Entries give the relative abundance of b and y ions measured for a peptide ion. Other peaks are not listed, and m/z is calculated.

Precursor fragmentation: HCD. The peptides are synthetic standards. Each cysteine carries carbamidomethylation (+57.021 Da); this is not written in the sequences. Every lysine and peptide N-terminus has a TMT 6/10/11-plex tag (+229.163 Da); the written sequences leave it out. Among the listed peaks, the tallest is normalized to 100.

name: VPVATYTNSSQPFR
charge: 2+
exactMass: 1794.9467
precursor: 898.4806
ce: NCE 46
mzs: [175.119, 322.187, 329.239, 419.240, 426.291, 525.360, 547.299, 596.397, 634.331, 697.445, 721.363, 835.406, 860.508, 936.453, 1099.517, 1200.564, 1271.601, 1370.670, 1467.723]
intensities: [58, 5, 100, 37, 11, 16, 6, 15, 10, 14, 7, 7, 2, 7, 6, 3, 4, 2, 7]
label: ["y1+", "y2+", "b1+", "y3+", "b2+", "b3+", "y4+", "b4+", "y5+", "b5+", "y6+", "y7+", "b6+", "y8+", "y9+", "y10+", "y11+", "y12+", "y13+"]

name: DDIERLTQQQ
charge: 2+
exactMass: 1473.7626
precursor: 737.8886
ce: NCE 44
mzs: [147.076, 275.135, 345.197, 429.730, 460.224, 536.795, 573.308, 600.825, 664.854, 702.351, 773.426, 858.452, 902.469, 971.536, 1015.553, 1130.580]
intensities: [19, 5, 31, 10, 100, 1, 34, 3, 2, 24, 5, 2, 1, 2, 8, 5]
label: ["y1+", "y2+", "b1+", "b5++", "b2+", "b7++", "b3+", "b8++", "b9++", "b4+", "y6+", "b5+", "y7+", "b6+", "y8+", "y9+"]

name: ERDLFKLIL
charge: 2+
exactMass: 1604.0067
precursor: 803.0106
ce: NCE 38
mzs: [245.186, 359.213, 515.314, 623.908, 624.379, 630.341, 680.921, 737.463, 890.493, 975.680, 1090.707]
intensities: [5, 5, 12, 30, 60, 24, 100, 74, 6, 19, 12]
label: ["y2+", "b1+", "b2+", "y8++", "b6++", "b3+", "b7++", "b8++", "b5+", "y6+", "y7+"]

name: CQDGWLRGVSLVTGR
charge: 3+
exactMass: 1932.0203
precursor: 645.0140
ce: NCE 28
mzs: [175.119, 333.188, 390.201, 432.257, 518.259, 545.341, 573.290, 601.801, 633.286, 650.878, 690.308, 694.851, 708.391, 731.441, 751.393, 772.421, 788.462, 800.927, 851.451, 876.387, 879.962, 989.471]
intensities: [7, 2, 2, 2, 1, 1, 9, 1, 42, 100, 3, 1, 1, 1, 3, 2, 6, 6, 3, 4, 5, 1]
label: ["y1+", "y3+", "b1+", "y4+", "b2+", "y5+", "b7++", "b8++", "b3+", "y12++", "b4+", "b10++", "y13++", "y7+", "b11++", "y14++", "y8+", "b12++", "b13++", "b5+", "b14++", "b6+"]

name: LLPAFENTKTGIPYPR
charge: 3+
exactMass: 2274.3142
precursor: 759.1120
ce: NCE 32
mzs: [343.254, 456.338, 532.288, 688.398, 872.524, 910.499, 967.041]
intensities: [60, 60, 20, 20, 40, 100, 40]
label: ["b1+", "b2+", "y4+", "y10++", "b12++", "y14++", "y15++"]

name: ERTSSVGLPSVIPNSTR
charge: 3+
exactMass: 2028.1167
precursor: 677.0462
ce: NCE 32
mzs: [175.119, 287.651, 473.761, 485.769, 530.303, 574.294, 578.830, 622.346, 671.880, 687.378, 728.422, 786.447, 873.479, 946.516, 970.532, 1059.600]
intensities: [10, 10, 40, 50, 100, 80, 10, 30, 40, 30, 30, 20, 20, 20, 60, 30]
label: ["y1+", "y5++", "b7++", "y9++", "b8++", "y5+", "b9++", "b10++", "b11++", "y6+", "b12++", "y7+", "y8+", "b7+", "y9+", "b8+"]

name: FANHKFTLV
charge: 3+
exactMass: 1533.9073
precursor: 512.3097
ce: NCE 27
mzs: [118.086, 231.170, 332.218, 350.192, 377.239, 448.276, 479.286, 487.305, 528.821, 562.319, 602.356, 652.879, 709.421, 836.544]
intensities: [3, 26, 5, 32, 3, 3, 34, 11, 100, 26, 32, 24, 5, 11]
label: ["y1+", "y2+", "y3+", "b4++", "b1+", "b2+", "y4+", "y6++", "b5++", "b3+", "b6++", "b7++", "b8++", "y5+"]

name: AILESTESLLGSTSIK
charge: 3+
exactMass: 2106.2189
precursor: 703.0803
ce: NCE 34
mzs: [376.276, 489.360, 527.375, 576.392, 656.418, 677.440, 743.450, 764.472, 821.493, 844.498, 934.577, 973.540, 1060.572, 1173.656]
intensities: [78, 53, 9, 50, 24, 28, 21, 34, 100, 13, 23, 17, 37, 17]
label: ["y1+", "y2+", "b3+", "y3+", "b4+", "y4+", "b5+", "y5+", "y6+", "b6+", "y7+", "b7+", "b8+", "b9+"]

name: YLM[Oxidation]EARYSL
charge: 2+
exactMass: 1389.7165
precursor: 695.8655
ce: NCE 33
mzs: [219.134, 393.234, 505.271, 506.318, 609.336, 630.318, 782.396, 998.498, 1172.597]
intensities: [22, 44, 33, 22, 100, 11, 33, 11, 22]
label: ["y2+", "b1+", "b6++", "b2+", "y5+", "b8++", "b4+", "y8+", "b7+"]

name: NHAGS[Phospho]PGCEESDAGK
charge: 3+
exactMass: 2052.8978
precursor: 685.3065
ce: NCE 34
mzs: [241.140, 276.658, 305.169, 344.213, 353.700, 376.276, 433.297, 465.705, 481.272, 482.743, 504.334, 545.721, 552.309, 562.758, 609.331, 610.242, 619.361, 639.795, 674.763, 706.393, 775.793, 811.311, 835.436, 930.403, 964.478, 1124.509, 1181.531]
intensities: [2, 3, 3, 10, 2, 17, 93, 26, 25, 37, 81, 21, 28, 3, 16, 31, 66, 42, 24, 100, 16, 5, 45, 4, 26, 6, 3]
label: ["b2++", "b3++", "b4++", "b1+", "y5++", "y1+", "y2+", "b7++", "b2+", "y7++", "y3+", "b8++", "b3+", "y8++", "b4+", "b9++", "y4+", "y10++", "b10++", "y5+", "b12++", "b13++", "y6+", "b7+", "y7+", "y8+", "y9+"]

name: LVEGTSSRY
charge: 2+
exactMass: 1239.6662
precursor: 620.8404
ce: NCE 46
mzs: [182.081, 338.182, 343.254, 425.214, 442.323, 512.246, 530.303, 571.365, 613.294, 628.387, 670.315, 729.434, 799.358, 816.466, 898.427]
intensities: [8, 7, 100, 8, 61, 6, 5, 53, 3, 54, 31, 21, 8, 10, 12]
label: ["y1+", "y2+", "b1+", "y3+", "b2+", "y4+", "b8++", "b3+", "y5+", "b4+", "y6+", "b5+", "y7+", "b6+", "y8+"]

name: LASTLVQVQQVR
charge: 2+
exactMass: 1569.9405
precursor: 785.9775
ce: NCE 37
mzs: [175.119, 274.187, 343.254, 402.246, 414.291, 501.323, 530.305, 602.371, 629.373, 715.455, 757.432, 814.524, 856.500, 942.582, 969.584, 1041.651, 1070.632, 1157.664, 1169.709, 1228.701, 1297.768]
intensities: [62, 10, 99, 11, 55, 32, 14, 48, 16, 87, 28, 71, 33, 61, 27, 26, 26, 57, 12, 100, 7]
label: ["y1+", "y2+", "b1+", "y3+", "b2+", "b3+", "y4+", "b4+", "y5+", "b5+", "y6+", "b6+", "y7+", "b7+", "y8+", "b8+", "y9+", "y10+", "b9+", "y11+", "b10+"]